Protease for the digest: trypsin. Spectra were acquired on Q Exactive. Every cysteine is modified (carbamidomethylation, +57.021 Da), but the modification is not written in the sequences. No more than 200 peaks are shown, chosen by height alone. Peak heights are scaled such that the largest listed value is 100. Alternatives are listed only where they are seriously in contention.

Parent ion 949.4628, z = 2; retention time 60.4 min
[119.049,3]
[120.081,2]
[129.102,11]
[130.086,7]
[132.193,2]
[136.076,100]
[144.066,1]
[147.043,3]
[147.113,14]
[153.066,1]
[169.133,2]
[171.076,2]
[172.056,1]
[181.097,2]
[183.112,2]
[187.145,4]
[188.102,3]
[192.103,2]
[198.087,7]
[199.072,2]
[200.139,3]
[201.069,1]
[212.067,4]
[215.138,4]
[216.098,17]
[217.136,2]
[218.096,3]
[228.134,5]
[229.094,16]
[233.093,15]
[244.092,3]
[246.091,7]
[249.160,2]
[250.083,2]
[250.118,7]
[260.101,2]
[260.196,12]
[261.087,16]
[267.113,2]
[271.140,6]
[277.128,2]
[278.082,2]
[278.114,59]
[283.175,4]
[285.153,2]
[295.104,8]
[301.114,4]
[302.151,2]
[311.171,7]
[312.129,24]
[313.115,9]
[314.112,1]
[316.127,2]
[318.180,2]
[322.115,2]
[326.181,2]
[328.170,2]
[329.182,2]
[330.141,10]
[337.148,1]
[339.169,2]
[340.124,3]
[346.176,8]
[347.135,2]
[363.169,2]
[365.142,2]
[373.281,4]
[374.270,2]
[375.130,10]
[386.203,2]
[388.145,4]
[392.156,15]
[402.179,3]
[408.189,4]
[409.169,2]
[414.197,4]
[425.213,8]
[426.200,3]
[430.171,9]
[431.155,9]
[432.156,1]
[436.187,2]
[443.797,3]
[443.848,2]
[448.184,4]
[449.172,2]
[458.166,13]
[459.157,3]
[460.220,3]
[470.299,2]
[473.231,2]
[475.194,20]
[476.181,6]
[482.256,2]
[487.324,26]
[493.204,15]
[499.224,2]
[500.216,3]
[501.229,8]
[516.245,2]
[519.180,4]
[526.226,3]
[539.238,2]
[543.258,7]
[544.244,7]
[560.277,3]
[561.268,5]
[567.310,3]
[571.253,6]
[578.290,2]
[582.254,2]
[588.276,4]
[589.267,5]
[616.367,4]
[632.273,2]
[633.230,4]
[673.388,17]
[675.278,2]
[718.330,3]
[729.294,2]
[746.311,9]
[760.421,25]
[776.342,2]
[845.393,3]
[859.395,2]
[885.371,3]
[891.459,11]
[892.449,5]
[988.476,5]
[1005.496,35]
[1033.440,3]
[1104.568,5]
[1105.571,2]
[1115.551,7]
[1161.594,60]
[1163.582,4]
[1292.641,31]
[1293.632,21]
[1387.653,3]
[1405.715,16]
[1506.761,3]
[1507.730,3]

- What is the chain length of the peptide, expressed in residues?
  Residue count: 17.

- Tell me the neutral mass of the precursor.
  Taking the proton mass 1.00728 off the m/z and then multiplying by 2 gives 1896.911 Da.

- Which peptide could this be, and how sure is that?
  - YNNTLMGVNMSGENLLK, 99%

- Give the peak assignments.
  immonium Y = 136.076; y_11 = 1161.594; b_2 = 278.114; y_9 = 1005.496; y_12 = 1292.641; y_4 = 487.324; y_7 = 760.421; int NNT-H2O = 312.129; b_4-H2O = 475.194; y_6 = 673.388; int NT = 216.098; y_13 = 1405.715; int NN = 229.094; b_2-NH3 = 261.087; b_3 = 392.156; b_4 = 493.204; y_1 = 147.113; y_2 = 260.196; y_8 = 891.459; y_1-H2O = 129.102; b_3-NH3 = 375.130; int NNT = 330.141; y_1-NH3 = 130.086; int NM = 246.091; a_2 = 250.118; int NT-H2O = 198.087; int NTL-H2O = 311.171; b_4-NH3 = 476.181; int GVN = 271.140; int NL = 228.134; y_9-NH3 = 988.476; y_10 = 1104.568; b_5-NH3 = 589.267; int GEN = 301.114; int SGEN = 388.145; int GENL = 414.197; b_5-H2O = 588.276; y_5 = 616.367; int TL-CO = 187.145; int TL = 215.138; y_3 = 373.281; int NTLM = 460.220; int NL-CO = 200.139; int EN = 244.092; int NM-CO = 218.096; int NT-CO = 188.102; int MGVN = 402.179; y_14 = 1506.761; b_7-H2O = 776.342; y_4-NH3 = 470.299; int NTL = 329.182; int LMG = 302.151; y_10 isotope = 1105.571; b_2-H2O = 260.101

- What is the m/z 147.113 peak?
  The ion at m/z 147.113 is y_1, corresponding to the last residue (K), charge 1+.

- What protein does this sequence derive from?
  5'-nucleotidase, C-terminal domain protein (Modular protein) (FUT82_02800, A0A0B7GW18, Treponema phagedenis), residues 442 to 458.

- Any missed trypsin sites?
  No site was missed.

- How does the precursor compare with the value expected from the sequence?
  The theoretical m/z is 949.4610, which gives an error of +1.9 ppm.